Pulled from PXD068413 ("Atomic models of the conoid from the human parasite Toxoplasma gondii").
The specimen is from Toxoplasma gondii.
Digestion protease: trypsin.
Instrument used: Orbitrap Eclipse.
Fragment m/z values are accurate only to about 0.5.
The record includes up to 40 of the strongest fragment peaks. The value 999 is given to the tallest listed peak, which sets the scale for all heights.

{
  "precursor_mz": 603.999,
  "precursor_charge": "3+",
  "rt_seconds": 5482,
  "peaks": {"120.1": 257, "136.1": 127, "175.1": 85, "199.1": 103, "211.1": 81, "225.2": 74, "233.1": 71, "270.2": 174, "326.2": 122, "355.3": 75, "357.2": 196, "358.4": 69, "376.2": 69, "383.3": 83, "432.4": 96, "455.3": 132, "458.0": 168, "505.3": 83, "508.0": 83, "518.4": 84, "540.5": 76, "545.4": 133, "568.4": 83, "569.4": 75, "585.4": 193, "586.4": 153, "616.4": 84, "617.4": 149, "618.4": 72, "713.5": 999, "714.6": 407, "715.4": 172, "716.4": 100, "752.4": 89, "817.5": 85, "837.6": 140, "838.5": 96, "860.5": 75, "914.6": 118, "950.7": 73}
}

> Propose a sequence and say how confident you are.
VGILPLDELM[Oxidation]PALEQR, very high

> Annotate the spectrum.
y6+ = 713.5 | y6++ = 357.2 | b3+ = 270.2 | b8+ = 837.6 | y4+ = 545.4 | b8+ M+1 = 838.5 | y3+ = 432.4 | y1+ = 175.1 | y5+ = 616.4 | b4+ = 383.3 | b10-H2O++ = 540.5 | a4+ = 355.3 | y7+ = 860.5 | b9+ = 950.7

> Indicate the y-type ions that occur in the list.
y1, y3, y4, y5, y6 and y7.

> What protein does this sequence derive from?
Lipase maturation factor 2 (TGME49_222410, A0A125YYE1), residues 157 to 172.